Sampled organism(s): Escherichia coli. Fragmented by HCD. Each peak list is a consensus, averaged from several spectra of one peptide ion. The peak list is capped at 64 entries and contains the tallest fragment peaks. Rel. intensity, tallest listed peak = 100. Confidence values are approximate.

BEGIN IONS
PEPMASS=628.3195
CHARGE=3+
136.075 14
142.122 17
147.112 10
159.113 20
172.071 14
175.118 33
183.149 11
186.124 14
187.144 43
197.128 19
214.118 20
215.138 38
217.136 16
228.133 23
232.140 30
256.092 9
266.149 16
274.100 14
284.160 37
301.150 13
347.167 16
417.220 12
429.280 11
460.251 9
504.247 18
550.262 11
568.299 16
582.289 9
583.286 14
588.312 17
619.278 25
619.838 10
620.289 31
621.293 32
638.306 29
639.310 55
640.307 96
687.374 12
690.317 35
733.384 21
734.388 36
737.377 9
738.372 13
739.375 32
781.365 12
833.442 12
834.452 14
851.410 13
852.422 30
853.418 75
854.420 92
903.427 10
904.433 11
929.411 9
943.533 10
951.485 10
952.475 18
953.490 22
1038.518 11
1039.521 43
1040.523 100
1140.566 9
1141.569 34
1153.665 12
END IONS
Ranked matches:
1. VDANNHTVTMLVQIN[+0.9840]GR 90%
Molecular formula: C78H131N25O27S; Calculated mass: 1881.9367 Da; Share of listed intensity explained: 14%; Protein: Uncharacterized protein YdjY (ydjY, P76220); Location: 50-66
Assignments:
b12-H2O(2+): 639.310
y1: 175.118
y2: 232.140
y13-H2O(2+): 733.384
y5: 588.312
y3: 347.167
b8: 851.410
y6: 687.374
y4: 460.251